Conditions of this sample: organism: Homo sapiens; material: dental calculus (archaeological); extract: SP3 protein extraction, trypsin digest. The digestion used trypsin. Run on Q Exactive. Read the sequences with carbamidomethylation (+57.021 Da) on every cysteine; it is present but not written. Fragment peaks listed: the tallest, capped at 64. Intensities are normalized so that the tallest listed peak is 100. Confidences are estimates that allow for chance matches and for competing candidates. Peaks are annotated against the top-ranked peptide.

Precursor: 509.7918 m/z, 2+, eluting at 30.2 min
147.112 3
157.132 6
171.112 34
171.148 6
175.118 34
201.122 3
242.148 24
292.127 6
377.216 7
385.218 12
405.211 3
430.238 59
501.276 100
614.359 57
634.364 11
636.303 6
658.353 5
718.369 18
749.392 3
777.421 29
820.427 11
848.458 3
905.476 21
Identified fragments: 175.118 y1, 430.238 y4, 501.276 y5, 614.359 y6, 777.421 y7, 848.458 y8, 905.476 y9, 171.112 b2, 242.148 b3, 405.211 b4, 377.216 a4, 292.127 int GAY
Rank 1: LGAYLAPGTR
Match confidence: high
Also possible: n/a
Modifications: none
Precursor error: +8.2 ppm
Matched intensity: 82%
Backbone bonds with an ion: 7 of 9
Measured neutral mass: 1017.569 Da